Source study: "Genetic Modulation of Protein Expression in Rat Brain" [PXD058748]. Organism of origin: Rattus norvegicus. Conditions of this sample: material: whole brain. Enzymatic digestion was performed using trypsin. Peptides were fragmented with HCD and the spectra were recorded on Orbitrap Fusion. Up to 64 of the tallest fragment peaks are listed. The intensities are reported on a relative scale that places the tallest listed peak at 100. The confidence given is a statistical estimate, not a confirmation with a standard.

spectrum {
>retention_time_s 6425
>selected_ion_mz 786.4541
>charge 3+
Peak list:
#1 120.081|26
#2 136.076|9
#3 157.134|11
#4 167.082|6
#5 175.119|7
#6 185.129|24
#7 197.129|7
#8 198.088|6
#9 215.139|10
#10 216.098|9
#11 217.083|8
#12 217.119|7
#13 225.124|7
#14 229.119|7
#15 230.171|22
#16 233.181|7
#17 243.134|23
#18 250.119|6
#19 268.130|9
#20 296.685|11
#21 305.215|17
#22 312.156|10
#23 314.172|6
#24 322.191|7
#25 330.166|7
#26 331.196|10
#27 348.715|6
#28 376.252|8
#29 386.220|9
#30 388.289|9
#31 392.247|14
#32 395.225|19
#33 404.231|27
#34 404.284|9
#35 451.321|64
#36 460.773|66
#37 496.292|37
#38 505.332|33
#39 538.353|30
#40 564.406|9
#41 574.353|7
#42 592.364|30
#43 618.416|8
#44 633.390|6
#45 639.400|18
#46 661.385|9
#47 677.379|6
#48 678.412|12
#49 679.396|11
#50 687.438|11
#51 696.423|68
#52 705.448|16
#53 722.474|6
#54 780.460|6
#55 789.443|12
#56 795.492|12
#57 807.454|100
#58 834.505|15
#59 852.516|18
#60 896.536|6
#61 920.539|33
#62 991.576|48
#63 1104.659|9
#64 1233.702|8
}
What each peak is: 157.134 [LA-CO internal], 185.129 [LA internal], 198.088 [SQ-H2O internal], 215.139 [LE-CO internal], 216.098 [SQ internal], 217.083 [DT internal], 225.124 [LE-H2O internal], 229.119 [LD internal], 243.134 [LE internal], 305.215 [tag ion], 312.156 [LDT-H2O internal], 314.172 [ALE internal], 330.166 [LDT internal], 348.715 [y4++], 392.247 [b1+], 451.321 [y1+], 505.332 [b2+], 538.353 [y2+], 574.353 [b3-H2O+], 592.364 [b3+], 639.400 [y3+], 661.385 [b4-H2O+], 678.412 [y4-H2O+], 679.396 [b4+], 696.423 [y4+], 789.443 [b5-H2O+], 795.492 [y5+], 807.454 [b5+], 896.536 [y6+], 920.539 [b6+], 991.576 [b7+], 1104.659 [b8+], 1233.702 [b9+]
Best candidate: [TMTpro]-SLSSQLALELDTVGTSK[TMTpro] 99%
PTMs: a TMTpro tag on the N-terminus and a TMTpro tag on K17
Formula: C90[13C]14H179N21[15N]4O35
Monoisotopic mass: 2356.3347 Da
Precursor error: +2.5 ppm
Matched intensity: 62%
Cleavages seen: 15 of 16
Protein match: Protein SON (Son, F1MAQ7)
Protein positions: 1616-1632
Species: Rattus norvegicus